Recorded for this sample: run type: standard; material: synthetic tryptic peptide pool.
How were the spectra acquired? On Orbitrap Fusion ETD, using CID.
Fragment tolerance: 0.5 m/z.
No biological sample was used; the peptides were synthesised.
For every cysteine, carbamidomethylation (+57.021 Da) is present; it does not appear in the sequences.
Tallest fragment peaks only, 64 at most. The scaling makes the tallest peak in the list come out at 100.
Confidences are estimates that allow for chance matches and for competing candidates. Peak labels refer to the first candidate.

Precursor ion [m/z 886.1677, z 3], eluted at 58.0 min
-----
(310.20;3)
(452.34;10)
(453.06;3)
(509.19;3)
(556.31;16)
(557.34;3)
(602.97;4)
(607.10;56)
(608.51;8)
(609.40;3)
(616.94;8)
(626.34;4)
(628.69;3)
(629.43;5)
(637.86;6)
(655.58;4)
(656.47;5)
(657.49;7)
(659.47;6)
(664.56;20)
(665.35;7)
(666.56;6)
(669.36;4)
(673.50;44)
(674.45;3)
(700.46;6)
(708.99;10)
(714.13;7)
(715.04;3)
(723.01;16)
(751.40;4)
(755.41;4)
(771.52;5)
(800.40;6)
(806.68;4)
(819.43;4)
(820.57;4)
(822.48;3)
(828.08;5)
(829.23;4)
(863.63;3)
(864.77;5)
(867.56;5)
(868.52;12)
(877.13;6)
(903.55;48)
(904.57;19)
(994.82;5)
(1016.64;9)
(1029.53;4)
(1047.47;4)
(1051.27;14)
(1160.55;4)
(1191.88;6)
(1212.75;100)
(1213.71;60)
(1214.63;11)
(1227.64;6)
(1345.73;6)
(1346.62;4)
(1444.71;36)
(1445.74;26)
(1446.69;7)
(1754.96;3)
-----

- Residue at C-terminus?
  Lysine, written K.

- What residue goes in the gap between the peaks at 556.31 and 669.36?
  Between the peaks lies a gap of 113.05, matching leucine or isoleucine (L/I), for which the residue mass is 113.08.

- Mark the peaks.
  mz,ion
556.31,y(6)
669.36,y(7) +I
903.55,y(9) +PH
452.34,y(9)++
1016.64,y(10) +L
1212.75,y(12) +PV
607.10,y(12)++
656.47,y(13)++ +V
819.43,b(7)
1047.47,b(9) +EV
1160.55,b(10) +L
637.86,b(11)++ +N
1345.73,b(12) +A
673.50,b(12)++
1444.71,b(13) +V
723.01,b(13)++
994.82,b(18)++
1051.27,b(19)++ +I
1191.88,b(22)++ +PAL
1029.53,b(9)-H2O
664.56,b(12)-H2O++
868.52,b(16)-H2O++
557.34,y(6) isotope
904.57,y(9) isotope
1213.71,y(12) isotope
1346.62,b(12) isotope
1445.74,b(13) isotope

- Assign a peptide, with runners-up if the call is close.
  EESGFLREVLNAVPVLPHIPALAGK
Confidence: firm

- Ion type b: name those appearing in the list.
  b7, b9, b10, b11, b12, b13, b18, b19 and b22.

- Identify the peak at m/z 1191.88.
  m/z 1191.88 is b(22)++: the first 22 residues (EESGFLREVLNAVPVLPHIPAL), charge 2+.

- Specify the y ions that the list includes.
  y6, y7, y9, y10, y12 and y13.